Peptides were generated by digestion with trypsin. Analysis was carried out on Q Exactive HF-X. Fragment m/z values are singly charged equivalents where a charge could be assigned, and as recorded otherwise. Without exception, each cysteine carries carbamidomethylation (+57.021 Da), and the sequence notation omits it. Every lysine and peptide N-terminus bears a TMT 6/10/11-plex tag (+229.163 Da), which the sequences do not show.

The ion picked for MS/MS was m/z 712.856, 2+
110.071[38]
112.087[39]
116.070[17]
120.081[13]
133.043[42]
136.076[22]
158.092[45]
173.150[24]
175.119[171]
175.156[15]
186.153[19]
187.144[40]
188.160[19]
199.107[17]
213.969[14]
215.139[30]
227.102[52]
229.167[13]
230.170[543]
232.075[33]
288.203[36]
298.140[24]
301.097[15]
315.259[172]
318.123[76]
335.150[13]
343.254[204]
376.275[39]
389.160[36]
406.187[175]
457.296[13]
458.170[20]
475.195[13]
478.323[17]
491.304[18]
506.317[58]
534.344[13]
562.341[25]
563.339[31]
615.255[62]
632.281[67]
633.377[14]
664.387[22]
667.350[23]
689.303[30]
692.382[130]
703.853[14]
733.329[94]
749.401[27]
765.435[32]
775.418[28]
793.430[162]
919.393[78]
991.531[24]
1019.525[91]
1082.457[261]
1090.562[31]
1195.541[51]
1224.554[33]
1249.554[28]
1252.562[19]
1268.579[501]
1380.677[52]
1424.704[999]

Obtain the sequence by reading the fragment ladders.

Neutral mass 1423.697 Da (precursor m/z 712.856, 2+).

y series, C-terminal end first, starting from the mass of water plus a proton (19.018):
y1 175.119: +156.101 = R
y2 335.150: +160.031 = C(+57.02)
y3 406.187: +71.037 = A
y5 632.281: +226.094 = tentatively E + P, order unknown
y6 733.329: +101.048 = T
y ion 919.393: +186.064 = tentatively W, or A + D, or E + G, order unknown
y ion 1082.457: +163.064 = Y
Interval from the last y ion to the full peptide (MH+): 342.25 = L/I with the terminal +229.16

b series, reading in from the N-terminus, initial value a proton (1.007):
b1 343.254: +342.247 = L/I with the terminal +229.16
b2 506.317: +163.063 = Y
b3 563.339: +57.022 = G
b4 692.382: +129.043 = E
b5 793.430: +101.048 = T
b7 1019.525: +226.095 = tentatively E + P, order unknown
b8 1090.562: +71.037 = A
Whole peptide (MH+, less water) minus the last b ion: 316.13 = tentatively C(+57.02) + R, order unknown

Sequence with mass gaps: LYGET{226.095}ACR. Read L as L or I.

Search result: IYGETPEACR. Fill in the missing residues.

226.095 = PE (calculated 226.095)
Whole peptide: calculated 1423.697 Da, measured 1423.697.

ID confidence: very strong, 99%
Peak identities: 112.087: immonium R-NH3; 133.043: immonium C(cam); 136.076: immonium Y; 158.092: y1-NH3; 175.119: y1; 199.107: TP internal; 227.102: PE internal; 230.170: tag ion; 232.075: AC internal; 298.140: PEA internal; 315.259: a1; 318.123: y2-NH3; 335.150: y2; 343.254: b1; 389.160: y3-NH3; 406.187: y3; 458.170: PEAC internal; 478.323: a2; 506.317: b2; 563.339: b3; 615.255: y5-NH3; 632.281: y5; 664.387: a4; 692.382: b4; 703.853: prec-H2O++; 733.329: y6; 765.435: a5; 775.418: b5-H2O; 793.430: b5; 919.393: y8; 991.531: a7; 1019.525: b7; 1082.457: y9; 1090.562: b8; 1424.704: prec